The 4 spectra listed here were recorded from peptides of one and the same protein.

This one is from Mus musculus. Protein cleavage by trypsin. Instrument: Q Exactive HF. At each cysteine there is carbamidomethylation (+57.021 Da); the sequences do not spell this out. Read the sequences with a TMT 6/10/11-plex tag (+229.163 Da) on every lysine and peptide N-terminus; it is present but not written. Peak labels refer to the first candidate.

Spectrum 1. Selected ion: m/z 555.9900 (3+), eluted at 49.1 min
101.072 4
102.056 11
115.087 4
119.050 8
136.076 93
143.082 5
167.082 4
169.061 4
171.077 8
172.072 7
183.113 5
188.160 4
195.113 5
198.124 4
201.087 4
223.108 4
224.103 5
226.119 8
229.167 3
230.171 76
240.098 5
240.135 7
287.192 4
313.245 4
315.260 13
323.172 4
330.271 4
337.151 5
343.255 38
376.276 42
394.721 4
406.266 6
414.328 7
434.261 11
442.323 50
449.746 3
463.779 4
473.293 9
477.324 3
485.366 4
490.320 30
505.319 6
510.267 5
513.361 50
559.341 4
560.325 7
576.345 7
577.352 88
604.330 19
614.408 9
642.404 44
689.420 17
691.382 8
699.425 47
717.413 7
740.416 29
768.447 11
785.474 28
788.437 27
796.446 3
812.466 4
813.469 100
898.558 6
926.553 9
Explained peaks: immonium E (102.056); immonium Y (136.076); GN internal (172.072); AE internal (201.087); cleaved tag (230.171); a1 (315.260); b1 (343.255); y1 (376.276); a2 (414.328); b2 (442.323); y2-NH3 (473.293); a3 (485.366); y2 (490.320); b3 (513.361); y3-H2O (559.341); y3-NH3 (560.325); y3 (577.352); a4 (614.408); b4 (642.404); b5 (699.425); y4 (740.416); a6 (785.474); b6-NH3 (796.446); b6 (813.469); a7 (898.558); b7 (926.553)
Interpretation: LVAEGNLYSNK, highly likely

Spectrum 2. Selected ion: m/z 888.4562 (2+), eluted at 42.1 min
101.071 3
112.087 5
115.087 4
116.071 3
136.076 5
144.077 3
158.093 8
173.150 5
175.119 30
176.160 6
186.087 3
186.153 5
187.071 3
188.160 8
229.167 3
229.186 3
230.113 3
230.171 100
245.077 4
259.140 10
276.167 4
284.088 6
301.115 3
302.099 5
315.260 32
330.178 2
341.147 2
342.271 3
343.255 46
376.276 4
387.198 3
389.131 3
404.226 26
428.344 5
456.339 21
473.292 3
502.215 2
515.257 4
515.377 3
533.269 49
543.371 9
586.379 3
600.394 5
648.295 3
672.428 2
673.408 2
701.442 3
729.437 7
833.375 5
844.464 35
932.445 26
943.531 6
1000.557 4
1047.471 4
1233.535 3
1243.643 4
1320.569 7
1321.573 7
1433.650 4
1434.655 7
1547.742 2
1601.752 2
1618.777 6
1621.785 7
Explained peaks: immonium Q (101.071); immonium R-NH3 (112.087); y1-NH3 (158.093); y1 (175.119); GQ internal (186.087); GE internal (187.071); GAT internal (230.113); cleaved tag (230.171); ED internal (245.077); y2-NH3 (259.140); y2 (276.167); GED-H2O internal (284.088); GQD internal (301.115); GED internal (302.099); a1 (315.260); y3-NH3 (330.178); b1 (343.255); y4-NH3 (387.198); SGED internal (389.131); y4 (404.226); a2 (428.344); b2 (456.339); y5-H2O (515.257); a3 (515.377); y5 (533.269); b3 (543.371); b4 (600.394); y6 (648.295); a5 (701.442); b5 (729.437); y8 (833.375); b6 (844.464); y9 (932.445); b7 (943.531); b8 (1000.557); y10 (1047.471); y12 (1233.535); b10 (1243.643); y13 (1320.569); y13 M+1 (1321.573); y14 (1433.650); y14 M+1 (1434.655)
Interpretation: LLSGEDVGQDEGATR, almost certain

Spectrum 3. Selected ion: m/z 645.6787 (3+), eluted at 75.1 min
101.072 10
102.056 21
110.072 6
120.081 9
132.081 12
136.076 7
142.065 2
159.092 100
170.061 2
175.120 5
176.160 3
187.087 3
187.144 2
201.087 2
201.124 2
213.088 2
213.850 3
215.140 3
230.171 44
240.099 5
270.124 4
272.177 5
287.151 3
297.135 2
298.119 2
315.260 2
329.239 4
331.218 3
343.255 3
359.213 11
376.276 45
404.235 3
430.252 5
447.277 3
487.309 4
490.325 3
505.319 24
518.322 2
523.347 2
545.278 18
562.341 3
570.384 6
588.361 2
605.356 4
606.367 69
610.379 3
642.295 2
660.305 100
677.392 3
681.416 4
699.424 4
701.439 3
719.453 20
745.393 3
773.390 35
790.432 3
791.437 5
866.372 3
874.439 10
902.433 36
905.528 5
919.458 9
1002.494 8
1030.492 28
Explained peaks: immonium Q (101.072); immonium E (102.056); immonium W (159.092); IT-CO internal (187.144); IT internal (215.140); cleaved tag (230.171); a1 (331.218); b1 (359.213); y1 (376.276); b2 (430.252); y2-H2O (487.309); y2 (505.319); b3 (545.278); y3-H2O (588.361); y3 (606.367); b4-H2O (642.295); b4 (660.305); y4-H2O (701.439); y4 (719.453); a5 (745.393); b5 (773.390); a6 (874.439); b6 (902.433); y5 (905.528); a7 (1002.494); b7 (1030.492)
Interpretation: EADDLEQWITEK, almost certain

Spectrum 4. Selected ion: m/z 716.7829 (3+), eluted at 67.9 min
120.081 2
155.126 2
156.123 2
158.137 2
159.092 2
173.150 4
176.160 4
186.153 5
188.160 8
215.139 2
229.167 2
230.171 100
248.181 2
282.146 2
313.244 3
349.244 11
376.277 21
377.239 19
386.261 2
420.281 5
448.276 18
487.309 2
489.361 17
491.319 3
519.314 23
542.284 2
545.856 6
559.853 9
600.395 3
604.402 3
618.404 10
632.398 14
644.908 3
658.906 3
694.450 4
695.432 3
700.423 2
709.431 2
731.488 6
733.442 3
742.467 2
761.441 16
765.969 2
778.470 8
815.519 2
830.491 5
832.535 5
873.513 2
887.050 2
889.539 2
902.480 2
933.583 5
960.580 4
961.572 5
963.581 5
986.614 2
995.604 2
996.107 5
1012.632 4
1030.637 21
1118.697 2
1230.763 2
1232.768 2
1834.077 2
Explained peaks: immonium F (120.081); TL internal (215.139); cleaved tag (230.171); a1 (349.244); y1 (376.277); b1 (377.239); a2 (420.281); b2 (448.276); EK internal (487.309); y2 (489.361); a3 (491.319); b3 (519.314); PTTLE internal (542.284); b6 2+ (559.853); y3-H2O (600.395); a4 (604.402); y3 (618.404); b4 (632.398); b8 2+ (658.906); y8 2+ (694.450); b9-H2O 2+ (700.423); b9 2+ (709.431); y4 (731.488); a5 (733.442); b5 (761.441); b10 2+ (765.969); y10 2+ (815.519); b11 2+ (830.491); y5 (832.535); y6 (933.583); y7-H2O (1012.632); y7 (1030.637); b6 (1118.697)
Interpretation: FAALEKPTTLELK, almost certain

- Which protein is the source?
  Spectrin beta chain, erythrocytic (Sptb, P15508).